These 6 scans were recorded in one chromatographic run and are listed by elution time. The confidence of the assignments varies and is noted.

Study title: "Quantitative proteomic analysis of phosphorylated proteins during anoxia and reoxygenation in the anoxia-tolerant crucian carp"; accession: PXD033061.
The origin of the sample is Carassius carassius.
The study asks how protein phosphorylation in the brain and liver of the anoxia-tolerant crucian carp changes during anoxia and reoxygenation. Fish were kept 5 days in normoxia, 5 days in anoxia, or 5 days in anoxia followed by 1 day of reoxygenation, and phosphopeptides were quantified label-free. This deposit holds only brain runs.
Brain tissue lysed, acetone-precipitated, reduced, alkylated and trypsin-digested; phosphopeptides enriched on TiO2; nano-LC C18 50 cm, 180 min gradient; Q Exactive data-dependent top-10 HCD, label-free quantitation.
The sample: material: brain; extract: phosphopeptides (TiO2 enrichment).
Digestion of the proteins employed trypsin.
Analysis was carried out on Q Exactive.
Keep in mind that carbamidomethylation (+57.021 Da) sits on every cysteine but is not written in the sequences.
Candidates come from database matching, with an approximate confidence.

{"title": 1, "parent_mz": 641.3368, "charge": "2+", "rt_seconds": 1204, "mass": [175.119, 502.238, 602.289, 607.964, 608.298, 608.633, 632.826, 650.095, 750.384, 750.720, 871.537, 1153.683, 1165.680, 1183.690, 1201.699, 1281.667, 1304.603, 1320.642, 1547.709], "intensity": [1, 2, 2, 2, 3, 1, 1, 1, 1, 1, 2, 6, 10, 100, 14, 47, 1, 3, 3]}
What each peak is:
y1 175.119
p-NH3^2+ 632.826
y8 871.537
p 1281.667
Call: RSS[Phospho]VKEVLAGR
Match probability: 30%
Could also be: RS[Phospho]SVKEVLAGR 25%
The doubt is over which residue is modified.
Precursor neutral mass: 1280.659 Da

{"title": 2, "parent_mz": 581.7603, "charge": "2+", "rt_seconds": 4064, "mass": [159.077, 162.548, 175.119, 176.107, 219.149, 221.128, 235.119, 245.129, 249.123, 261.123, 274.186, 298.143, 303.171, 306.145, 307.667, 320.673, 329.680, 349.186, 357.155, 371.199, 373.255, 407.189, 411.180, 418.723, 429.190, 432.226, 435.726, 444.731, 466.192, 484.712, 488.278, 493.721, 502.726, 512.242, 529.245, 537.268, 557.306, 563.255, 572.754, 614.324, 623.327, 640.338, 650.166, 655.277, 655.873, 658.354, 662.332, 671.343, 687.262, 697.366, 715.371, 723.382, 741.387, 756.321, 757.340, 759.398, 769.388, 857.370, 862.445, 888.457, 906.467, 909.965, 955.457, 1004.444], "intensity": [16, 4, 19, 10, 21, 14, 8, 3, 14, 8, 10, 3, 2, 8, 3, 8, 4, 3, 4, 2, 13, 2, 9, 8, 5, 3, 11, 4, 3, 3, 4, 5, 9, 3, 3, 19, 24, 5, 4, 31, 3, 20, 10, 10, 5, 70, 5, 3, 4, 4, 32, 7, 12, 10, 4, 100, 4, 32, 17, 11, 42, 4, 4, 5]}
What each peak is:
b2 159.077
y1 175.119
internal FT-CO 221.128
internal FT 249.123
y2 274.186
b3 306.145
y6-H3PO4^2+ 329.680
y3 373.255
b4 407.189
y7^2+ 429.190
y4 488.278
y8-H2O^2+ 493.721
y8^2+ 502.726
y9-H2O^2+ 529.245
y5-H3PO4 557.306
p-H2O^2+ 572.754
y5 655.277
y6-H3PO4 658.354
y6 756.321
y7-H3PO4 759.398
y7 857.370
y8-H3PO4 906.467
y8 1004.444
Call: SAFTTS[Phospho]DVVR
Match probability: 99%
Could also be: n/a
Modified residues: phosphorylation on S6
Precursor error: -0.6 ppm
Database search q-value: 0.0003
Precursor neutral mass: 1161.506 Da

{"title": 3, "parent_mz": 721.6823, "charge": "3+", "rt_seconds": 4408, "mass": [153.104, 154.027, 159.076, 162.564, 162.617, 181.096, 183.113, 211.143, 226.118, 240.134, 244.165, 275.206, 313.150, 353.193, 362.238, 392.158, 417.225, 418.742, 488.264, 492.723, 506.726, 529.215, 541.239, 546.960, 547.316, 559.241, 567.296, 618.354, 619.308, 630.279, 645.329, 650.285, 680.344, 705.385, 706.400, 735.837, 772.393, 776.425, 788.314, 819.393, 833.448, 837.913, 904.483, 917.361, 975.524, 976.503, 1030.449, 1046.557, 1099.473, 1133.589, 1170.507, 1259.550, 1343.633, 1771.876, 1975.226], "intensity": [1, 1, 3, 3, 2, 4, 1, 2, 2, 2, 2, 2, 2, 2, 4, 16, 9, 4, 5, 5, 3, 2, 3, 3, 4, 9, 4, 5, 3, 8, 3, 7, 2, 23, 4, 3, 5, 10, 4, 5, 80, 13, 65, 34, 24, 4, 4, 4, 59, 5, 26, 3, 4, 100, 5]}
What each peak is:
y2 244.165
y9^2+ 488.264
b8-H2O^2+ 506.726
y11^2+ 567.296
b11^2+ 630.279
y8 904.483
b7 917.361
y9 975.524
b8 1030.449
y11 1133.589
b10-H2O 1170.507
b11 1259.550
Call: EIT[Phospho]VRS[Phospho]ALASAHQGQPLPK
Match probability: 85%
Could also be: n/a
Modified residues: phosphorylation on T3 and phosphorylation on S6
Precursor error: -1.6 ppm
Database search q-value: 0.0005
Protein: LOW QUALITY PROTEIN: uridine-cytidine kinase-like 1 (LOC113120423, A0AC58RKW6)
Precursor neutral mass: 2162.025 Da

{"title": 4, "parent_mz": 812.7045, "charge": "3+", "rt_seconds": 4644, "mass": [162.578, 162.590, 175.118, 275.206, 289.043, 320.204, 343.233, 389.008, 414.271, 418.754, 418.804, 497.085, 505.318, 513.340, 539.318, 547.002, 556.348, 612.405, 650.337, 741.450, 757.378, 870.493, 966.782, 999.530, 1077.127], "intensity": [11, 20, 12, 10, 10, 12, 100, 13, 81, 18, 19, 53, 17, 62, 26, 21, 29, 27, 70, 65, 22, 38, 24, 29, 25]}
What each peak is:
y3 343.233
y4 414.271
y5 513.340
b5-NH3 539.318
b5 556.348
y6 612.405
y7 741.450
y8 870.493
y9 999.530
Call: KLSVQPS[Phospho]DEDEEEEEVVAPVK
Match probability: 90%
Could also be: n/a
Modified residues: phosphorylation on S7
Precursor error: -3.1 ppm
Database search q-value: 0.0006
Protein: ATP-binding cassette sub-family F member 1 (ABCF1, A0A3G2BZ78)
Precursor neutral mass: 2435.092 Da

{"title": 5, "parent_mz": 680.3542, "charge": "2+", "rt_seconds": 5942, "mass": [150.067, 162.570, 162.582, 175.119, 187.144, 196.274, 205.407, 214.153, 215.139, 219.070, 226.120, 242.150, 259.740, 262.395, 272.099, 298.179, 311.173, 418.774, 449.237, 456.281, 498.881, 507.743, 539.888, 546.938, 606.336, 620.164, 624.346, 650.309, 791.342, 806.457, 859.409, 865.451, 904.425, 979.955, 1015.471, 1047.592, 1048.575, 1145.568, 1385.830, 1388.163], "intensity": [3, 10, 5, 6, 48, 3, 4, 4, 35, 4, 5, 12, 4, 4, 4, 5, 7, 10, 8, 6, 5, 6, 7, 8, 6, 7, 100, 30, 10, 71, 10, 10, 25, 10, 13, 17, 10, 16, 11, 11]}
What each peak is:
y1 175.119
a2 187.144
internal LQ-CO 214.153
b2 215.139
internal LQ 242.150
b4 456.281
y9-H2O^2+ 507.743
y6-H2O 606.336
y6 624.346
y7 791.342
y8-H3PO4 806.457
y8 904.425
y10-H3PO4 1047.592
y10 1145.568
Call: TILQLS[Phospho]PPGPTR
Match probability: 90%
Could also be: n/a
Modified residues: phosphorylation on S6
Precursor error: -1.5 ppm
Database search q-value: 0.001
Precursor neutral mass: 1358.694 Da

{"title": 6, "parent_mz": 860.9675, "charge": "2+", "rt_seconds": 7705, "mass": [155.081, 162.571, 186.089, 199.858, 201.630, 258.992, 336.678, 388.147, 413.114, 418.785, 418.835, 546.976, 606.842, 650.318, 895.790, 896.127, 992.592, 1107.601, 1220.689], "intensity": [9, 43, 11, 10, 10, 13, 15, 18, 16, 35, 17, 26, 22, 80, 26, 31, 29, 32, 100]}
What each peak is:
b2 186.089
b4 388.147
y8 992.592
y9 1107.601
y10 1220.689
Call: NASDIIDKLTLTFNR
Match probability: 90%
Could also be: n/a
Modified residues: none
Precursor error: +2.8 ppm
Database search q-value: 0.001
Protein: ATP synthase subunit gamma (atp5f1c, A0A6P6LSF9)
Precursor neutral mass: 1719.920 Da